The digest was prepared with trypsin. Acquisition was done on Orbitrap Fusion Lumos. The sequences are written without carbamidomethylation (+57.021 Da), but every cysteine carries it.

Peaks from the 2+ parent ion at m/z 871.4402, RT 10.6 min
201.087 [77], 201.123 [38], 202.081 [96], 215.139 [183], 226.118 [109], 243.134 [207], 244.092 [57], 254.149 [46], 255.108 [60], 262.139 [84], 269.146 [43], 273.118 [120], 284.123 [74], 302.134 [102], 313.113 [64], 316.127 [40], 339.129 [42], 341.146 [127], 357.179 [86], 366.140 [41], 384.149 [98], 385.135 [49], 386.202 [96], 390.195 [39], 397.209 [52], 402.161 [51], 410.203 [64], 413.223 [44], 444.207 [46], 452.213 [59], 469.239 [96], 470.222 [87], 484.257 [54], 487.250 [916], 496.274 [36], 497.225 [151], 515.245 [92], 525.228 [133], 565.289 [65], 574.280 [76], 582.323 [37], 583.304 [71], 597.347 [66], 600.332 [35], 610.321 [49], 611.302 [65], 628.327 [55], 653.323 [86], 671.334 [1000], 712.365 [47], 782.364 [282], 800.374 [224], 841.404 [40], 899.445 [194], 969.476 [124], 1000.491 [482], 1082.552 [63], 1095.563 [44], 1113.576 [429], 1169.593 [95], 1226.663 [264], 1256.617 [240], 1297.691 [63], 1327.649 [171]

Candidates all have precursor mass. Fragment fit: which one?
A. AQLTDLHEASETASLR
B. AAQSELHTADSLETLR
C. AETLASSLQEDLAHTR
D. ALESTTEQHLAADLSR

C - AETLASSLQEDLAHTR. Matched b and y ions: 0 for A, 1 for B, 12 for C and 1 for D.

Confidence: almost certain
Peaks accounted for:
- 1256.617: y11+
- 1327.649: y12+
- 969.476: y8+
- 302.134: b3+
- 1169.593: y10+
- 201.087: b2+
- 284.123: b3-H2O+
- 597.347: y5+
- 1082.552: y9+
- 484.257: y4+
- 397.209: b4-H2O+
- 712.365: y6+
- 413.223: y3+
- 841.404: y7+